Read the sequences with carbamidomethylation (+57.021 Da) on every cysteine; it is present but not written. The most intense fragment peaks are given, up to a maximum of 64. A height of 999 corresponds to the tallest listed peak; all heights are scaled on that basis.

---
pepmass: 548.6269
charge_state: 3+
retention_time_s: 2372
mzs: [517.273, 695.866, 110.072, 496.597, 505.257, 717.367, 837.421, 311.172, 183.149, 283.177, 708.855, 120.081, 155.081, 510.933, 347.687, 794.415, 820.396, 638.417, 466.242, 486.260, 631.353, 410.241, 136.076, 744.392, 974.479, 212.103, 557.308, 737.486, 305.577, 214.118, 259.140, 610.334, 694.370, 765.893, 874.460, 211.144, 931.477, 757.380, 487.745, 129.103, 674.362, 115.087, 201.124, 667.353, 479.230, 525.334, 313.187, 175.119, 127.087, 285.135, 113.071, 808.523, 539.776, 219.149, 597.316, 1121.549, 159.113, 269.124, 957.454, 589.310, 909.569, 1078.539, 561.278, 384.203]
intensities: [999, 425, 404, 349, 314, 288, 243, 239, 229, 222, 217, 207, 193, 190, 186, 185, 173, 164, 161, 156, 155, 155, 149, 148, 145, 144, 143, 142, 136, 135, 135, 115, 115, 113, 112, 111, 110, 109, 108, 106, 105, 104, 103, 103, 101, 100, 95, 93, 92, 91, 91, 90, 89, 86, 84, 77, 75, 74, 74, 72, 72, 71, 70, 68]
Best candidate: LPGGVVFHYR(+0.98)PGSTR
Posterior probability: 90%
PTMs: citrullination on R10
Theoretical neutral mass: 1642.8580 Da
Precursor error: +0.5 ppm
Backbone bonds with an ion: 8 of 14
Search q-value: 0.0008
Source protein: Aggrecan core protein (Acan, Q61282)
Location: 483-497
Organism: Mus musculus
Observed mass: 1642.859 Da
Order not fixed by the main ion series: G3-V6, P11-T14
Marked peaks: 517.27 (y5), 110.07 (imm. H), 717.37 (y13++), 837.42 (y7), 311.17 (int(PGGV)), 183.15 (a2), 708.86 (y13-NH3++), 120.08 (imm. F), 155.08 (int(PG)), 510.93 (y14+++), 820.40 (y7-NH3), 410.24 (int(PGGVV)), 136.08 (imm. Y), 974.48 (y8), 212.10 (int(PGG)), 557.31 (int(PGGVVF)), 214.12 (int(GGV)), 259.14 (y5++), 765.89 (y14++), 211.14 (b2), 757.38 (y14-NH3++), 487.75 (y8++), 674.36 (y6), 479.23 (y8-NH3++), 313.19 (int(GGVV)), 175.12 (y1), 127.09 (int(PG-CO)), 285.14 (int(FH)), 1121.55 (y9), 957.45 (y8-NH3), 561.28 (y9++), 384.20 (int(VFH))

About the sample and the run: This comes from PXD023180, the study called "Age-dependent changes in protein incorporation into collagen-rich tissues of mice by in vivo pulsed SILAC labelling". Taxon: Mus musculus. Protein digestion was performed with trypsin. Precursor fragmentation: HCD.